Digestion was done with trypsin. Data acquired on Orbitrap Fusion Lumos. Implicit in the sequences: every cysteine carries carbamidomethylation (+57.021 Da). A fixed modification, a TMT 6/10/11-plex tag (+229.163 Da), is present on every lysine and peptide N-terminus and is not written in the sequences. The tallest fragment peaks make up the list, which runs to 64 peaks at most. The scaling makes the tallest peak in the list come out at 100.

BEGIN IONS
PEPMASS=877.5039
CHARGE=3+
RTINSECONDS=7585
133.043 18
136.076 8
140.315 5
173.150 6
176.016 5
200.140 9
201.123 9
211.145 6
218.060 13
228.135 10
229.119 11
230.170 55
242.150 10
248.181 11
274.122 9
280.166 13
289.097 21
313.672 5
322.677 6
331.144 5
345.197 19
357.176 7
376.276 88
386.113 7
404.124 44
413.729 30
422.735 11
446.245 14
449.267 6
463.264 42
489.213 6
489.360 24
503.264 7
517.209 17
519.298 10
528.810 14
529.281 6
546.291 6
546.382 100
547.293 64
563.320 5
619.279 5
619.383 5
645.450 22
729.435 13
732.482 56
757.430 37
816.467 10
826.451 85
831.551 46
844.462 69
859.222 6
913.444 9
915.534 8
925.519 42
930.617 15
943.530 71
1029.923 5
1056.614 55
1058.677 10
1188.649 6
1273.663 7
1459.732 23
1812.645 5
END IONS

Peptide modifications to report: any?
No reportable modification.

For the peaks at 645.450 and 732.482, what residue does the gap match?
That is a gap of 87.032, so it matches serine (S) (residue mass 87.032).

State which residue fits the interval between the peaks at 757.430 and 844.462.
Measured gap 87.032 versus residue mass 87.032: a match to serine (S).

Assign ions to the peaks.
m/z 376.276: y1 +K
m/z 489.360: y2 +I
m/z 546.382: y3 +G
m/z 645.450: y4 +V
m/z 732.482: y5 +S
m/z 831.551: y6 +V
m/z 930.617: y7 +V
m/z 1058.677: y8 +Q
m/z 345.197: b1 +D
m/z 446.245: b2 +T
m/z 547.293: b3 +T
m/z 757.430: b5 +PL
m/z 844.462: b6 +S
m/z 943.530: b7 +V
m/z 1056.614: b8 +L
m/z 1273.663: b10 +CG
m/z 1459.732: b12 +AD
m/z 529.281: b3-H2O
m/z 826.451: b6-H2O
m/z 925.519: b7-H2O
m/z 519.298: a3
m/z 729.435: a5
m/z 816.467: a6
m/z 915.534: a7
m/z 200.140: int(QV-CO)
m/z 201.123: int(LS)
m/z 211.145: int(PL)
m/z 218.060: int(CG)
m/z 228.135: int(QV)
m/z 229.119: int(DI)
m/z 242.150: int(IQ)
m/z 274.122: int(LC)
m/z 289.097: int(CGA)
m/z 331.144: int(LCG)
m/z 357.176: int(DIQ)
m/z 404.124: int(CGAD)
m/z 133.043: Imm-C(cam)
m/z 230.170: tag ion

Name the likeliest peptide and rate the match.
DTTPLSVLCGADIQVVSVGIK
Confidence: 99%

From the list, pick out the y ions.
y1, y2, y3, y4, y5, y6, y7 and y8.

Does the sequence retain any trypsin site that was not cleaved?
No, none.

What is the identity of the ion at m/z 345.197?
m/z 345.197 is assigned as b1, that is, the first residue (D), charge 1+.

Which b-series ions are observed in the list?
b1, b2, b3, b5, b6, b7, b8, b10 and b12.